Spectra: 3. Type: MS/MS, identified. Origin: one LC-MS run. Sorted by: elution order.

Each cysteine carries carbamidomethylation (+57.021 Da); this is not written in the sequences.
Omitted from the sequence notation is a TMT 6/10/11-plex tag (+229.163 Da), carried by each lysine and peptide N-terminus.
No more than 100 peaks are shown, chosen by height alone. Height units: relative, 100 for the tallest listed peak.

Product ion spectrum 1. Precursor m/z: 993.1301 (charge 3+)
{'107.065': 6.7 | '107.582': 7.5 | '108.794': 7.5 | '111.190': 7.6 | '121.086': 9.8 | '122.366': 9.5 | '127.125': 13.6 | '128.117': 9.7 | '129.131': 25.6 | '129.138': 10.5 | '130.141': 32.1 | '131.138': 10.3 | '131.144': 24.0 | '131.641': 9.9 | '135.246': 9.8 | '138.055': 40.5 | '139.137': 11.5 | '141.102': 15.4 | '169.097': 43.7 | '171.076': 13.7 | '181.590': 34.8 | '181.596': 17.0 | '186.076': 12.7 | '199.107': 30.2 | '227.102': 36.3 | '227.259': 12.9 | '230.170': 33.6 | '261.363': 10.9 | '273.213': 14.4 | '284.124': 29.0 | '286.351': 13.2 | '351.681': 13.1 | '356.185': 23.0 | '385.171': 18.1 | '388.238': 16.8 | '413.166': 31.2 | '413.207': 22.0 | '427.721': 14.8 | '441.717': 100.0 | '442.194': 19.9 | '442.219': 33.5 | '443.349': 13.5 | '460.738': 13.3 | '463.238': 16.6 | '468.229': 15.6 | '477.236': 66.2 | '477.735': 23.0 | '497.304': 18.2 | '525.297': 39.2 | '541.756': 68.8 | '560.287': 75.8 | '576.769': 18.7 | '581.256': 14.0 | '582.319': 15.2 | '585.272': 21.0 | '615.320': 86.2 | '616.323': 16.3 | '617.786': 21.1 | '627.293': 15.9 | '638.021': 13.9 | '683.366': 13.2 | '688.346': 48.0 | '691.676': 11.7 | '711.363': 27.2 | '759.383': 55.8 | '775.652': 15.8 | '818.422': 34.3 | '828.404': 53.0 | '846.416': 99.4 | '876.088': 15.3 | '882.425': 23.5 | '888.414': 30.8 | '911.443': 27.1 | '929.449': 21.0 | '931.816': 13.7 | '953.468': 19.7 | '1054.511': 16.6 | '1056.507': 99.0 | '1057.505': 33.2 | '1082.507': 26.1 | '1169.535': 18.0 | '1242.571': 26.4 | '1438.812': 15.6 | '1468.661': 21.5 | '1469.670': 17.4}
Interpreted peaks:
* 127.125 = tag reporter
* 129.131 = tag reporter
* 129.138 = tag reporter
* 130.141 = tag reporter
* 131.138 = tag reporter
* 131.144 = tag reporter
* 141.102 = int(AP-CO)
* 169.097 = int(AP)
* 199.107 = int(PE-CO)
* 227.102 = int(PE)
* 230.170 = cleaved tag
* 273.213 = a1
* 284.124 = int(PEG)
* 356.185 = b5++
* 385.171 = int(EPAS)
* 388.238 = b2
* 413.166 = int(PEGE)
* 413.207 = b7++
* 441.717 = b8++
* 442.194 = int(PASGE)
* 442.219 = b8++ M+1
* 468.229 = b9-H2O++
* 477.236 = b9++
* 477.735 = b9++ M+1
* 497.304 = a3
* 525.297 = b3
* 541.756 = b10++
* 581.256 = int(PAPEGE)
* 582.319 = b4
* 585.272 = b11++
* 615.320 = y7
* 616.323 = y7 M+1
* 683.366 = a5
* 711.363 = b5
* 882.425 = b8
* 888.414 = y10
* 953.468 = b9
* 1054.511 = a10
* 1056.507 = y12
* 1057.505 = y12 M+1
* 1082.507 = b10
* 1169.535 = b11
* 1242.571 = y14
* 1468.661 = y16
* 1469.670 = y16 M+1
Peptide: ASHGEGGGAESTAPAPEGEPASGEPAAGSGR, good, 90%
Mods: only the fixed ones; Formula: C118[13C]4H190N37[15N]O49; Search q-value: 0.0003; Observed mass: 2976.368 Da; Order not shown by the fragments: A1-S2, T12-A15, P16-E17, G18-E19, P20-A21, S22-E24, P25-R31

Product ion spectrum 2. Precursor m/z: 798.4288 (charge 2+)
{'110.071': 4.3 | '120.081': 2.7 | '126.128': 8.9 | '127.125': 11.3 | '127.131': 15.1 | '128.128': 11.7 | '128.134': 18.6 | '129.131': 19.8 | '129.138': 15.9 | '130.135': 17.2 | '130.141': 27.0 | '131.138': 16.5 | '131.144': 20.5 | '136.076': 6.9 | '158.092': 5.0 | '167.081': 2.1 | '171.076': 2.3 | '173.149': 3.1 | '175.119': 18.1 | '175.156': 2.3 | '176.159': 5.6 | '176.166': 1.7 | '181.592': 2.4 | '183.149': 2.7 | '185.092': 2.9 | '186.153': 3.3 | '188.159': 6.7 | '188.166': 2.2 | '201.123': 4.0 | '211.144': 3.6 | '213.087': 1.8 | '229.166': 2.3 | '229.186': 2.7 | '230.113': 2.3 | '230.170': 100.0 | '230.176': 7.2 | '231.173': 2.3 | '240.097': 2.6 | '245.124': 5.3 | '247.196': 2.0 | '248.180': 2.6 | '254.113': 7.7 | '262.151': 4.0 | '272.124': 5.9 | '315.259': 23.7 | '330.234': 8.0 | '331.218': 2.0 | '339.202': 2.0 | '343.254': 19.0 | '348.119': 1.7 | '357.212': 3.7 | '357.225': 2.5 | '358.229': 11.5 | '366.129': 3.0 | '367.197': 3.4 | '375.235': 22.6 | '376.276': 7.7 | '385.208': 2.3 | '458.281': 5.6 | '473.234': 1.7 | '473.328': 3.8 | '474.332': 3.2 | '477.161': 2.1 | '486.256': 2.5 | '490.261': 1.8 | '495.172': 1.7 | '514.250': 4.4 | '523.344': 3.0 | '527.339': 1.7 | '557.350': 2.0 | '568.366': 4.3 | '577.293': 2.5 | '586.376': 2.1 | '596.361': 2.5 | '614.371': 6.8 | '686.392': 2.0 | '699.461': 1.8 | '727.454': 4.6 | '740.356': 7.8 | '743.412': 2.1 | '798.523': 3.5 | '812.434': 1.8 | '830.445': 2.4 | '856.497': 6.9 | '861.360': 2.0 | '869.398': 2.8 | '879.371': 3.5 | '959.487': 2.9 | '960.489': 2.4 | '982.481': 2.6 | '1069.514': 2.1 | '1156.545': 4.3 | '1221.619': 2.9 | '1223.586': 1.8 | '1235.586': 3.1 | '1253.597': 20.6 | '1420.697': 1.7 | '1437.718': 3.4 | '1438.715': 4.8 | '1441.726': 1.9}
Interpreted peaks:
* 126.128 = tag reporter
* 127.125 = tag reporter
* 127.131 = tag reporter
* 128.128 = tag reporter
* 128.134 = tag reporter
* 129.131 = tag reporter
* 129.138 = tag reporter
* 130.135 = tag reporter
* 130.141 = tag reporter
* 131.138 = tag reporter
* 131.144 = tag reporter
* 136.076 = Imm-Y
* 158.092 = y1-NH3
* 175.119 = y1
* 230.170 = cleaved tag
* 231.173 = cleaved tag M+1
* 245.124 = y2-NH3
* 254.113 = int(PSS-H2O)
* 262.151 = y2
* 272.124 = int(PSS)
* 315.259 = a1
* 343.254 = b1
* 348.119 = int(YSD-H2O)
* 357.225 = y3-H2O
* 366.129 = int(YSD)
* 375.235 = y3
* 385.208 = int(PSSI)
* 473.234 = y4-NH3
* 490.261 = y4
* 495.172 = int(EYSD)
* 514.250 = int(PSSIE)
* 527.339 = b3
* 577.293 = y5
* 586.376 = a4
* 596.361 = b4-H2O
* 614.371 = b4
* 699.461 = a5
* 727.454 = b5
* 740.356 = y6
* 856.497 = b6
* 869.398 = y7
* 982.481 = y8
* 1069.514 = y9
* 1156.545 = y10
* 1221.619 = b9
* 1235.586 = y11-H2O
* 1253.597 = y11
Peptide: LPSSIEYSDISR, firm, 99%
Mods: only the fixed ones; Formula: C67[13C]4H115N16[15N]O24; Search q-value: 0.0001; Observed mass: 1594.843 Da; Order not shown by the fragments: none

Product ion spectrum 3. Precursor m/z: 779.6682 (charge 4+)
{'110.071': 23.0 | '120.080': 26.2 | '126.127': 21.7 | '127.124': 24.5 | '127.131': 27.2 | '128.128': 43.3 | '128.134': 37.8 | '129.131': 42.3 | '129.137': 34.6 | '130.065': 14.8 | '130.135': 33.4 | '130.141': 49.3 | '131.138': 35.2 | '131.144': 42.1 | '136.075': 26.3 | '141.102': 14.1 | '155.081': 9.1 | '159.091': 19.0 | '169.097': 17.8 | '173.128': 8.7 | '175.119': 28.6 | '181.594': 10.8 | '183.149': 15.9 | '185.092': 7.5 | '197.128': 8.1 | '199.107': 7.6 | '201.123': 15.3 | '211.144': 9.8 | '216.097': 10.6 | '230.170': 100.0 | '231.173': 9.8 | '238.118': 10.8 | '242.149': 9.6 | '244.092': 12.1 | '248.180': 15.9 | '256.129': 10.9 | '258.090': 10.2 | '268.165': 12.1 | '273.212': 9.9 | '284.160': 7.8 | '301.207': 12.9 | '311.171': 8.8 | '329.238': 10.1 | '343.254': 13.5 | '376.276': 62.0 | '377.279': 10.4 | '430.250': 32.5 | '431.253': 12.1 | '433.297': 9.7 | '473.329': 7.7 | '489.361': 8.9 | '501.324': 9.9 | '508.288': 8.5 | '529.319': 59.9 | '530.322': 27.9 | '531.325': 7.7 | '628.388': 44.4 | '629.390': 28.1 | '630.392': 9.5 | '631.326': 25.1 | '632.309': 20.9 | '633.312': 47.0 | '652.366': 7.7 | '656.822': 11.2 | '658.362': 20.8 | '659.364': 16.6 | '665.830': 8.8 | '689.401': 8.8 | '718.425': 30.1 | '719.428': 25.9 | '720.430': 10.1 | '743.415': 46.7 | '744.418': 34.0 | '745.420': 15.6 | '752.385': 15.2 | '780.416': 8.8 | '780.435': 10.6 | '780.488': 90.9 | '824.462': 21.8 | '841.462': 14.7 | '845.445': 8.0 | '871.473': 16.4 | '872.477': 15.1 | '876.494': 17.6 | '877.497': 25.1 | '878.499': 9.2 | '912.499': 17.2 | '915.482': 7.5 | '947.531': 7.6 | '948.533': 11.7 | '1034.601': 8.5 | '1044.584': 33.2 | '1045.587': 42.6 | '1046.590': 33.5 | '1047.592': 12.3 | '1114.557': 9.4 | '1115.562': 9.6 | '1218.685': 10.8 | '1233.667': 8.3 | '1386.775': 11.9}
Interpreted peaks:
* 126.127 = tag reporter
* 127.124 = tag reporter
* 127.131 = tag reporter
* 128.128 = tag reporter
* 128.134 = tag reporter
* 129.131 = tag reporter
* 129.137 = tag reporter
* 130.135 = tag reporter
* 130.141 = tag reporter
* 131.138 = tag reporter
* 131.144 = tag reporter
* 136.075 = Imm-Y
* 175.119 = y1
* 230.170 = cleaved tag
* 231.173 = cleaved tag M+1
* 238.118 = int(PAS-H2O)
* 256.129 = int(PAS)
* 268.165 = int(PIG)
* 273.212 = a1
* 301.207 = b1
* 430.250 = b2
* 431.253 = b2 M+1
* 501.324 = a3
* 508.288 = y4
* 529.319 = b3
* 530.322 = b3 M+1
* 531.325 = b3 M+2
* 628.388 = b4
* 629.390 = b4 M+1
* 630.392 = b4 M+2
* 718.425 = y6
* 719.428 = y6 M+1
* 720.430 = y6 M+2
* 743.415 = b5
* 744.418 = b5 M+1
* 745.420 = b5 M+2
* 871.473 = b6
* 872.477 = b6 M+1
* 876.494 = y8
* 947.531 = y9
* 1044.584 = y10
* 1045.587 = y10 M+1
* 1046.590 = y10 M+2
* 1047.592 = y10 M+3
* 1114.557 = b8
* 1115.562 = b8 M+1
Peptide: AEVVDQQDNTLSLQLSTPASAPIGLYR, firm, 99%
Mods: only the fixed ones; Formula: C133[13C]4H224N35[15N]O46; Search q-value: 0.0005; Observed mass: 3114.644 Da; Order not shown by the fragments: Q7-D8, N9-T17, S20-A21, P22-I23, G24-Y26

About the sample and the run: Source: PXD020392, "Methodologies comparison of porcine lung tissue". Sample organism: Sus scrofa domesticus. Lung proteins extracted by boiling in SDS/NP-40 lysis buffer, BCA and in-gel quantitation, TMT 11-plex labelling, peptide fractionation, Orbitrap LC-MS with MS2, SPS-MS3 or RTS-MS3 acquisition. Proteins were proteolysed with trypsin. Instrument: Orbitrap Fusion Lumos; fragmentation: HCD.